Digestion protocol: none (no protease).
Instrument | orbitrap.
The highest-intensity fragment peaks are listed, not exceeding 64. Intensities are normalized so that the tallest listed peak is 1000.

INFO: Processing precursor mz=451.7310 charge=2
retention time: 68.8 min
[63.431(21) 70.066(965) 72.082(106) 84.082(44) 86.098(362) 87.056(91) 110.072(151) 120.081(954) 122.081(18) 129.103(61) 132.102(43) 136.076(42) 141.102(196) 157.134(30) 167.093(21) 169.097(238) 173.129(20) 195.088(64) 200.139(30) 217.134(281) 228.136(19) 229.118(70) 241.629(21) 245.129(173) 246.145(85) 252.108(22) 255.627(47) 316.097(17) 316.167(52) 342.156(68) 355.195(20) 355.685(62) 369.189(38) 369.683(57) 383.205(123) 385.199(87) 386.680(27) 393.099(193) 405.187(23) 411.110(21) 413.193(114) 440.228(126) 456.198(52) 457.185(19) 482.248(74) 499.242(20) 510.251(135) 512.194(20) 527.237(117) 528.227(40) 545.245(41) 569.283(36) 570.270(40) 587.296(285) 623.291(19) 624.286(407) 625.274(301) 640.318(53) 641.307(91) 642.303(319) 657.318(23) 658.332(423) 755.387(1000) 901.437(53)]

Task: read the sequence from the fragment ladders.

With m/z 451.7310 and charge 2+, the precursor has a neutral mass of 901.447 Da.

y series read C-terminus first; origin at water plus a proton (19.018):
y1 132.102: +113.084 = L/I
y2 246.145: +114.043 = N
y3 383.205: +137.060 = H
y4 440.228: +57.023 = G
y5 587.296: +147.068 = F
y6 658.332: +71.036 = A
y7 755.387: +97.055 = P
End of the y ladder to MH+: 147.07 = F

b-ion ladder, read starting at the N-terminus, from a single proton (1.007):
b2 245.129: +244.122 = a gap that could be F + P, or L/I + M
b3 316.167: +71.038 = A
b(n) 657.318: +341.151 = a gap (residues unknown)
The gap from the last b ion to the whole peptide (MH+, less water) is 227.13, which corresponds to a gap that could be A + R, or L/I + N, or Q + V

Assigned peptide FPAFGHNL, theoretical mass 901.445 Da. Note that the steps do not separate L from I.

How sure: 99%
Fragment ions: 70.066: imm. P, 86.098: imm. L/I, 87.056: imm. N, 110.072: imm. H, 120.081: imm. F, 132.102: y(1), 141.102: internal PA-CO, 167.093: internal GH-CO, 169.097: internal PA, 195.088: internal GH, 217.134: a(2), 228.136: y(2)-H2O, 229.118: y(2)-NH3, 245.129: b(2), 246.145: y(2), 252.108: internal HN, 316.167: b(3), 342.156: internal FGH, 369.683: y(7)-NH3^2, 383.205: y(3), 413.193: internal AFGH, 440.228: y(4), 456.198: internal FGHN, 510.251: internal PAFGH, 570.270: y(5)-NH3, 587.296: y(5), 641.307: y(6)-NH3, 657.318: b(6), 658.332: y(6), 755.387: y(7)